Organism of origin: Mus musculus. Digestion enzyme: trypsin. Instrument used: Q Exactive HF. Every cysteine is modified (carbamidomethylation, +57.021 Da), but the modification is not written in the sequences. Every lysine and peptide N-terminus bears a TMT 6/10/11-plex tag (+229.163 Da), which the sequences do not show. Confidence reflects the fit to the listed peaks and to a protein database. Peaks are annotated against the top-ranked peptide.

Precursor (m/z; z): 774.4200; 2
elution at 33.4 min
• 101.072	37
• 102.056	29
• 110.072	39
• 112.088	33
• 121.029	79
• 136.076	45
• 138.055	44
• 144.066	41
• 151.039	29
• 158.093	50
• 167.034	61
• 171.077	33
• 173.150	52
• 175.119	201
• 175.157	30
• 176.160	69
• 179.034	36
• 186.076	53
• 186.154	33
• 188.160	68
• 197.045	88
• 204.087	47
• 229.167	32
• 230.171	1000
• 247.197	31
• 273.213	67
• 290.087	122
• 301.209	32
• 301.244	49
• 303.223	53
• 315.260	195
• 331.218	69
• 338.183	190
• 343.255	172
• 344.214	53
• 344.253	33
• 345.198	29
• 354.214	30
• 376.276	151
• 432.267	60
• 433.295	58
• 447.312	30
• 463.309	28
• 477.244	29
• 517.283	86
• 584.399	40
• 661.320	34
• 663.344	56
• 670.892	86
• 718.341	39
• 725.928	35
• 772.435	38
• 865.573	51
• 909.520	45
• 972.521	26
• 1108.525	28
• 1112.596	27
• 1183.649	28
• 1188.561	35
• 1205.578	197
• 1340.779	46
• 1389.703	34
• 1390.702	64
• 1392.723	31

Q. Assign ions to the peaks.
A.
101.072,immonium Q
102.056,immonium E
112.088,immonium R-17
158.093,y1-17
175.119,y1
230.171,cleaved tag
315.260,a1
343.255,b1
477.244,y4
663.344,y6
972.521,b7
1108.525,y10
1188.561,y11-17
1205.578,y11

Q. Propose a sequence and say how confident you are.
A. LPSQTESVTSNR
Estimated confidence: firm
Runners-up: none in contention

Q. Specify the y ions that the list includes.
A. y1, y4, y6, y10 and y11.

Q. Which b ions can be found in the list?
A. b1 and b7.

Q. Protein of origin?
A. AP2-associated protein kinase 1 (Aak1, Q3UHJ0), residues 842 to 853.

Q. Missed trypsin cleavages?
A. No, none.